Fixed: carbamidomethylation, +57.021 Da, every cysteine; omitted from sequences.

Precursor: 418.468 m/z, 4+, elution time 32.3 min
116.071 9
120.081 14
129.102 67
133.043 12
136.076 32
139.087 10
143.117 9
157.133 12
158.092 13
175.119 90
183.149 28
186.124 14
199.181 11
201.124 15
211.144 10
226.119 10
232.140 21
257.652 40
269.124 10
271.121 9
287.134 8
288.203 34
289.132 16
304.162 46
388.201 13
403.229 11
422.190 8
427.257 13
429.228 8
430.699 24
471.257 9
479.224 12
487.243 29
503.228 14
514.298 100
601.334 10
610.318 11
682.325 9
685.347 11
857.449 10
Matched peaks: 175.119 [y1], 304.162 [y2], 514.298 [y4], 257.652 [y4^2], 601.334 [y5], 289.132 [b2], 388.201 [b3], 503.228 [b4], 430.699 [b7^2], 487.243 [b8^2], 158.092 [y1-NH3], 287.134 [y2-NH3], 271.121 [b2-H2O], 422.190 [b7-NH3^2], 133.043 [a1], 183.149 [int. LP-CO], 211.144 [int. LP], 471.257 [int. NKDL]
Peptide: CKVN[Deamidated]NKDLPSPIER 90%; else CKVNN[Deamidated]KDLPSPIER 5%
The fragments leave the site open.
Formula: C70H119N21O24S
Theoretical neutral mass: 1669.8458 Da
Intensity explained: 58%
Neutral mass: 1669.843 Da
Order not shown by the fragments: C1-K2, N5-D7, P11-I12

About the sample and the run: Source species: Arabidopsis thaliana. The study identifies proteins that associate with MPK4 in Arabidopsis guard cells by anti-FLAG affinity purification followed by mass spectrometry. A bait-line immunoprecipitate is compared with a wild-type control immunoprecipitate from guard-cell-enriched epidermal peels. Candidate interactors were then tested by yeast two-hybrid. 500 epidermal peels ground in buffer; anti-FLAG bead immunoprecipitation with 3xFLAG peptide elution; SDS-PAGE, in-gel trypsin digestion, ZipTip desalting; nanoLC C18 (180 min gradient) on Q Exactive Plus, DDA top10 HCD. Experimental condition: treatment: bait: anti-FLAG immunoprecipitation; extract: anti-FLAG immunoprecipitate. The peptides result from digestion with trypsin. The peptide ions were fragmented by HCD.